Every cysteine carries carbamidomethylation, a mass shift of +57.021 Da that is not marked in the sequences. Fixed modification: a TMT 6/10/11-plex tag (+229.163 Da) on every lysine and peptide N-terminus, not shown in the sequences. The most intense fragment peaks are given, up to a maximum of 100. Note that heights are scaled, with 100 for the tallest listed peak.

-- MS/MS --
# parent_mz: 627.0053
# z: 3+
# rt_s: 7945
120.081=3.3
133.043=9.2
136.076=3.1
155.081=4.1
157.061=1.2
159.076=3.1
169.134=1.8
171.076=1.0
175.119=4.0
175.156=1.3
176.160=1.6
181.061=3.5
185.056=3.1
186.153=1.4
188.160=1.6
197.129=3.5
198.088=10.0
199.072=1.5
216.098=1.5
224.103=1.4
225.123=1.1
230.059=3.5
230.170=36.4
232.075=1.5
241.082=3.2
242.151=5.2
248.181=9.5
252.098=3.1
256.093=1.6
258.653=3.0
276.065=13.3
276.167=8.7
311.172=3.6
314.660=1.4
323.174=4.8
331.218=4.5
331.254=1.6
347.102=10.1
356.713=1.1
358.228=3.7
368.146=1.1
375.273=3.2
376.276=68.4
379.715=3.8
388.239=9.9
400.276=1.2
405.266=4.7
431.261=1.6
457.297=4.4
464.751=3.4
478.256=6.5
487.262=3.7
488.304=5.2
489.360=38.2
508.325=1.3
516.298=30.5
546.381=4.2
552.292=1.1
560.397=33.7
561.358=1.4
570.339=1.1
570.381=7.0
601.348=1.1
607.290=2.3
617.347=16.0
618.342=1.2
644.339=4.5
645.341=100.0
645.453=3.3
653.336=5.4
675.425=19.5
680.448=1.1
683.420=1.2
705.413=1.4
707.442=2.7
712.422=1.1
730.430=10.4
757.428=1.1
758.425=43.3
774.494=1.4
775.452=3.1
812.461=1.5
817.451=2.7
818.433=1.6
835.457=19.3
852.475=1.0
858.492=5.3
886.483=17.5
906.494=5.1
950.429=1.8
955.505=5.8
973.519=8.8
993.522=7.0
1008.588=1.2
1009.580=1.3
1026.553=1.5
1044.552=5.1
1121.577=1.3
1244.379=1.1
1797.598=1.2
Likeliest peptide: TGQELQSACDALK - secure, 99%
Mods: only the fixed ones
Elemental formula: C73[13C]8H137N19[15N]2O27S
Error: +1.0 ppm
Explained intensity: 76%
Species: Homo sapiens
Observed mass: 1877.994 Da
Explained peaks:
133.043: immonium C(cam)
159.076: internal-SA
198.088: internal-QS-H2O
216.098: internal-QS
230.170: cleaved tag
232.075: internal-AC
242.151: internal-LQ
276.065: internal-CD
331.218: b1
347.102: internal-ACD
376.276: y1
388.239: b2
488.304: a3
489.360: y2
516.298: b3
552.292: y8-H2O++
560.397: y3
617.347: a4
645.341: b4
675.425: y4
730.430: a5
758.425: b5
817.451: y5-H2O
818.433: y5-NH3
835.457: y5
858.492: a6
886.483: b6
906.494: y6
955.505: b7-H2O
973.519: b7
993.522: y7
1044.552: b8
1121.577: y8

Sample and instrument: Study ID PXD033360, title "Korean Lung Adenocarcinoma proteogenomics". The biological material was derived from Homo sapiens. Sample conditions: material: lung tissue; clinical group: never-smoker lung adenocarcinoma without EGFR or ALK alteration; extract: tryptic peptides, high-pH reversed-phase fraction, global proteome; fraction: 8. The proteins underwent trypsin digestion. Precursors were fragmented using HCD; instrument: Q Exactive.